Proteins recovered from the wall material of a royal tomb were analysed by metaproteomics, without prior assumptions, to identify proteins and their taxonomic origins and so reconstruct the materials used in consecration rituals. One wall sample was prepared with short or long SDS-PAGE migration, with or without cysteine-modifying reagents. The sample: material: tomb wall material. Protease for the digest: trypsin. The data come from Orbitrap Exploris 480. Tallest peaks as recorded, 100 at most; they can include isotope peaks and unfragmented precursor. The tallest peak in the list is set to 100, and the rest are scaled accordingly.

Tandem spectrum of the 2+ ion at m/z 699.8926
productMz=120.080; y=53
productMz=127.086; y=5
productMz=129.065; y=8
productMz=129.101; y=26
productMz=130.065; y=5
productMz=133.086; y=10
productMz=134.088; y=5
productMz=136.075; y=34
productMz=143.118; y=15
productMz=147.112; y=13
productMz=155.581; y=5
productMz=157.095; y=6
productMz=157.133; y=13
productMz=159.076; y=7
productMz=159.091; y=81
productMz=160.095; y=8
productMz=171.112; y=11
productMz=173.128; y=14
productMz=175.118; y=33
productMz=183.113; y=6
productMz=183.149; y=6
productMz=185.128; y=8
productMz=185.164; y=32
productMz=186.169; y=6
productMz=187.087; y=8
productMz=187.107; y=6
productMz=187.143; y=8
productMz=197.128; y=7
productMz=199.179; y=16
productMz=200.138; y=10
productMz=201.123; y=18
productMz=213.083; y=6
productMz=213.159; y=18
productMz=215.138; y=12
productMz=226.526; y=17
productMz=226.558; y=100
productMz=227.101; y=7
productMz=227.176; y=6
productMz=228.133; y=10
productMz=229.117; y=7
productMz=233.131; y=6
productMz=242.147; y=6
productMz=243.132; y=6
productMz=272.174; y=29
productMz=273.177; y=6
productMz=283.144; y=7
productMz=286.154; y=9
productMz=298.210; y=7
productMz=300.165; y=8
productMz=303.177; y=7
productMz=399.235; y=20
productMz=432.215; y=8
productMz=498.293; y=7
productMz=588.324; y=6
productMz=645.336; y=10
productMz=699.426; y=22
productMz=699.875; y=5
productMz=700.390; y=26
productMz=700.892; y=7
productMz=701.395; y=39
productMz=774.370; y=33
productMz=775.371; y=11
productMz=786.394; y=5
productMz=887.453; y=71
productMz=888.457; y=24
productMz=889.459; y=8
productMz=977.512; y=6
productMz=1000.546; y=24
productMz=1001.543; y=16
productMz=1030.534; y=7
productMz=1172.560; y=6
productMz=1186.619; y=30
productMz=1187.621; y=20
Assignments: -
Putative peptide: no reliable match